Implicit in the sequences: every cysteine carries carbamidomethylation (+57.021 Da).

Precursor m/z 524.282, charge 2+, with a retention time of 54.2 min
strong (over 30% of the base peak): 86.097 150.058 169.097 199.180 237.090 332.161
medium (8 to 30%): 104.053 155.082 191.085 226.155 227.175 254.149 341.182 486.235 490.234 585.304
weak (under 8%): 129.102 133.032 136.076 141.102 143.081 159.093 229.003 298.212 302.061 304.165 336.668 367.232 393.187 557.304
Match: LLPAYPGVSM
Confidence: very strong, 99%
Elemental formula: C49H78N10O13S
Calculated mass: 1046.5471 Da
Share of listed intensity explained: 85%
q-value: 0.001
From protein: Phosphoglycerate kinase (pgk, B8H4J9)
Protein's organism: Caulobacter vibrioides
Termini: one end was not made by the enzyme
Identified fragments: 86.097 immonium L/I, 104.053 immonium M, 136.076 immonium Y, 141.102 internal PA-CO, 150.058 y1, 155.082 internal PG, 169.097 internal PA, 199.180 a2, 227.175 b2, 237.090 y2, 254.149 internal PGV, 332.161 internal PAY, 341.182 internal PGVS, 486.235 internal PAYPG, 490.234 y5, 585.304 internal PAYPGV

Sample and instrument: Material from Caulobacter vibrioides was analysed. The study maps protein interaction partners of the cell-division regulator DipM and its autolysin targets in Caulobacter crescentus by crosslinking co-immunoprecipitation and mass spectrometry. These runs belong to the SdpA-FLAG bait experiment, in which the FLAG-tagged lytic transglycosylase SdpA is compared with an untagged SdpA control strain. The sample: strain: NA1000 derivative; material: cells; extract: anti-FLAG co-immunoprecipitation after formaldehyde crosslinking. Peptides were generated by digestion with trypsin. Acquisition: HCD on Q Exactive Plus.